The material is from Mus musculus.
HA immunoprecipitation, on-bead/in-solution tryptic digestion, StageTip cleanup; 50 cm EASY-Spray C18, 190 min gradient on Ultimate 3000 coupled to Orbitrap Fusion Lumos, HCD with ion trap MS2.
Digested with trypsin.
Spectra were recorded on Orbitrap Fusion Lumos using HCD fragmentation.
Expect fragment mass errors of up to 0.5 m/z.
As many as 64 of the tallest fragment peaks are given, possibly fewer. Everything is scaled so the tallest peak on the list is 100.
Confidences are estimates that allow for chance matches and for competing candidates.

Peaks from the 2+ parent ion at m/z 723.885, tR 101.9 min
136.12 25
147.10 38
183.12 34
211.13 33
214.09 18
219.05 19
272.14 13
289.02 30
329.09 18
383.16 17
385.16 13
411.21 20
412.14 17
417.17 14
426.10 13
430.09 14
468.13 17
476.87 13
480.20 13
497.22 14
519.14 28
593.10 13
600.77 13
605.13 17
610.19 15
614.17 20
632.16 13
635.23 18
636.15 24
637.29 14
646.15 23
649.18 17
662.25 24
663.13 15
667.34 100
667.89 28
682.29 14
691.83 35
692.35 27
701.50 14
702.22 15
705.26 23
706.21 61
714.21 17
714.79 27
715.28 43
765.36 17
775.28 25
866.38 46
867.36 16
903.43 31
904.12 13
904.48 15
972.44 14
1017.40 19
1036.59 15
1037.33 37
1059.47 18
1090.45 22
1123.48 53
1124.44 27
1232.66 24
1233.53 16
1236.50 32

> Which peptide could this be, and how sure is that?
LPLSGLTEGVGM(ox)TR
Confidence: high, 99%
Also possible: none

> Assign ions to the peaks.
667.34 y13²⁺ | 1123.48 y11 | 866.38 y8 | 183.12 a2 | 211.13 b2 | 1236.50 y12 | 1124.44 y11 isotope | 714.79 p-H2O²⁺ | 636.15 y6 | 411.21 b4 | 468.13 b5 | 383.16 y7²⁺ or a4 | 765.36 y7 | 867.36 y8 isotope | 1036.59 y10 | 682.29 b7 | 480.20 y4

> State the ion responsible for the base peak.
The ion y13²⁺ accounts for m/z 667.34: the last 13 residues (PLSGLTEGVGMTR), charge 2+.

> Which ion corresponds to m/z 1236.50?
m/z 1236.50 is identified as y12, representing the last 12 residues (LSGLTEGVGMTR), charge 1+.